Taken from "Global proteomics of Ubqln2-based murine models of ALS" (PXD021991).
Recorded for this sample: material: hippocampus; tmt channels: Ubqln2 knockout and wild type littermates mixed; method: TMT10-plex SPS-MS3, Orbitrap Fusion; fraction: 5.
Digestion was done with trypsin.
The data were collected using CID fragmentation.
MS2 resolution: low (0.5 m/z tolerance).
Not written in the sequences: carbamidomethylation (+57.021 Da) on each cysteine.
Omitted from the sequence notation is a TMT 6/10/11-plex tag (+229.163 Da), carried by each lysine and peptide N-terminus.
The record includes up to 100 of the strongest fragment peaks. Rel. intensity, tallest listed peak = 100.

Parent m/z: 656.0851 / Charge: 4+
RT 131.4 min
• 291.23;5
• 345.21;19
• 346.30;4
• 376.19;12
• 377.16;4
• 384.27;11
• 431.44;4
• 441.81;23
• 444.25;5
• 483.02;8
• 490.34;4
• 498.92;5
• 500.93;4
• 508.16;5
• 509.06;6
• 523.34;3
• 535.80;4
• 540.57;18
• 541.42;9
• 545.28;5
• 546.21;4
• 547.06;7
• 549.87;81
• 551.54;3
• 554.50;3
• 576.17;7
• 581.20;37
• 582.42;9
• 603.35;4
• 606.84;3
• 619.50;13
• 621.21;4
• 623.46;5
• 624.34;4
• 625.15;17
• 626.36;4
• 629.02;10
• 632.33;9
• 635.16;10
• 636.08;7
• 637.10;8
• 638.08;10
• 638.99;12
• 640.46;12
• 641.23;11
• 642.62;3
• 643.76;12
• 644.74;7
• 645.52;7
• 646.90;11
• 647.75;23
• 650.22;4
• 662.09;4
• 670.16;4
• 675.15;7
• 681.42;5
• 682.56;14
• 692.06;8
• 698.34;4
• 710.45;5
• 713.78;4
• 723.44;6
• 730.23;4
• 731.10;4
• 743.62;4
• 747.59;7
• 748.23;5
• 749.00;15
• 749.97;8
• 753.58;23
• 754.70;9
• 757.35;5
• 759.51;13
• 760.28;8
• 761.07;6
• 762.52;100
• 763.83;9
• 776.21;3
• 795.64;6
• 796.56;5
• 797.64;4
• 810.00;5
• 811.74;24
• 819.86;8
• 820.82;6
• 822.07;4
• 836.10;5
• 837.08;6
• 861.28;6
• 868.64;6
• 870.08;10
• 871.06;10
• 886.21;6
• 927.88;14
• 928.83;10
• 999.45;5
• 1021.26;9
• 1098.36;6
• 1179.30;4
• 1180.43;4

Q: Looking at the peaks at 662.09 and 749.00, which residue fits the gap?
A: gap=86.91; residue=serine (S); residue mass=87.03

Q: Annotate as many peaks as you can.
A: 762.52 = y14^2, 549.87 = b7^2, 581.20 = b3, 811.74 = b12^2, 441.81 = b5^2, 345.21 = y3, 625.15 = b14^3, 749.00 = y7, 927.88 = y17^2 or b14-H2O^2, 384.27 = b4^2, 1021.26 = y18^2, 819.86 = y15^2, 749.97 = y7 isotope, 1098.36 = b7, 886.21 = y8, 444.25 = b2, 999.45 = y9, 713.78 = y13^2, 662.09 = y6

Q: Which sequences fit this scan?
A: TLHWDTDPSVLQLHSDSDLGR (99%)